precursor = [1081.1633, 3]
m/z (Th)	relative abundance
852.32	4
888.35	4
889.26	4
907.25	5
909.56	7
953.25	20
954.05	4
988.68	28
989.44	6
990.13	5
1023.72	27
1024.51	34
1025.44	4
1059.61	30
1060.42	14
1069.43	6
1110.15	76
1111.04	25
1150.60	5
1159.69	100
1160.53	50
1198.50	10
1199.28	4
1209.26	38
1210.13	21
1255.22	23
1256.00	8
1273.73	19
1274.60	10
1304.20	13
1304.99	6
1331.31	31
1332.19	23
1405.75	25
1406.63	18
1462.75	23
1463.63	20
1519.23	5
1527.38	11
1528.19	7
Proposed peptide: STENC[+45.9877]DEVVTAAASDLTSDLNKLEASIQDR (90%)
Theoretical neutral mass: 3240.4762 Da
Intensity explained: 61%
Cleavages seen: 14 of 29
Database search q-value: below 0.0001
Precursor neutral mass: 3240.468 Da
Explained peaks: y22^2 (1159.69), y21^2 (1110.15), y23^2 (1209.26), y19^2 (1024.51), y25^2 (1331.31), y9 (1059.61), y18^2 (988.68), y26^2 (1405.75), y27^2 (1462.75), y17^2 (953.25), y24^2 (1273.73), y9 iso1 (1060.42), y28^2 (1527.38), y16^2 (909.56), b8-NH3 (907.25), y22-H2O^2 (1150.60), y15^2 (852.32)

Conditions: The sample is from Bemisia tabaci. The protease used was trypsin. Note that the instrument was LTQ Orbitrap Velos. Low-resolution MS/MS; allow 0.5 m/z on fragment masses.